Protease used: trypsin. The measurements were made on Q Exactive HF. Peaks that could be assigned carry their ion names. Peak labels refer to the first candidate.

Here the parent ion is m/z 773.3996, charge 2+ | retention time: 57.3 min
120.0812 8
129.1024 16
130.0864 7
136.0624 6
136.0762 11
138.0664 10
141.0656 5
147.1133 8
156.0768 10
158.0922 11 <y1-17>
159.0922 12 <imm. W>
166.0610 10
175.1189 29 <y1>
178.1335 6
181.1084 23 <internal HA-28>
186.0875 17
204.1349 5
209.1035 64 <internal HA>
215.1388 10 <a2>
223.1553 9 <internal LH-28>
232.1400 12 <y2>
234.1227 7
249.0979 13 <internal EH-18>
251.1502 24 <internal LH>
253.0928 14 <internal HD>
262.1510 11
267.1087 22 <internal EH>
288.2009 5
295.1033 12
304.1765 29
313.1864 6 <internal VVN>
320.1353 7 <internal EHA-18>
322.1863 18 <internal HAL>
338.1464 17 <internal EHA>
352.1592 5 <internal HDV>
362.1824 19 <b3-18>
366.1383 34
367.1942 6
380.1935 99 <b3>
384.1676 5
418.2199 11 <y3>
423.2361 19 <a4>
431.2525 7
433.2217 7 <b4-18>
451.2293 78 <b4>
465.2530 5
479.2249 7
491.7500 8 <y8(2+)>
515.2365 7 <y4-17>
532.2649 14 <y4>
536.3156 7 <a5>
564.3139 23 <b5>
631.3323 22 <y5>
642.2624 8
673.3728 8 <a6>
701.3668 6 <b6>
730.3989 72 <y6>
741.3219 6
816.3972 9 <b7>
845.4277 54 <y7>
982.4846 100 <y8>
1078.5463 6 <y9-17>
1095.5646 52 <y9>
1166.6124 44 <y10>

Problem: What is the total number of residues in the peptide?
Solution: Residues: 13.

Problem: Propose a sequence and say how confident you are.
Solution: LEHALHDVVNWGR - 99%